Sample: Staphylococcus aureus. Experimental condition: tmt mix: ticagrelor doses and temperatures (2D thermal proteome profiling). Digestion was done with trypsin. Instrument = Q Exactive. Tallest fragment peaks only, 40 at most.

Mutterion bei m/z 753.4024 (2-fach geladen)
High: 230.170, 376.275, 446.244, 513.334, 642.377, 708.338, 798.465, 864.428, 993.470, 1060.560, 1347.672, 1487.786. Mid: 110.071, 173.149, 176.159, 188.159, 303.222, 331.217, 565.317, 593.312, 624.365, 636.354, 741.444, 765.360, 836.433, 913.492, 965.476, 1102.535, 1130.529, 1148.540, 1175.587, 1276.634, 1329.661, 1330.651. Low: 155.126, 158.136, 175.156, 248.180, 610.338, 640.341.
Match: (+229.16)-TDFDGVEHK(+229.16) (very strong)
Modifications: a TMT 6/10/11-plex tag on the N-terminus and a TMT 6/10/11-plex tag on K9
Formula: C61[13C]8H106N14[15N]2O21
Monoisotopic mass: 1504.7928 Da
Precursor mass error: -1.7 ppm
Matched intensity: 82%
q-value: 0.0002
From protein: Protein/nucleic acid deglycase HchA (hchA, P64312)
Position in protein: 37-45
Explained peaks:
- 110.071: immonium H
- 230.170: tag ion
- 303.222: a1
- 331.217: b1
- 376.275: y1
- 446.244: b2
- 513.334: y2
- 565.317: a3
- 593.312: b3
- 624.365: y3-H2O
- 642.377: y3
- 708.338: b4
- 741.444: y4
- 765.360: b5
- 798.465: y5
- 836.433: a6
- 864.428: b6
- 913.492: y6
- 965.476: a7
- 993.470: b7
- 1060.560: y7
- 1102.535: a8
- 1130.529: b8
- 1175.587: y8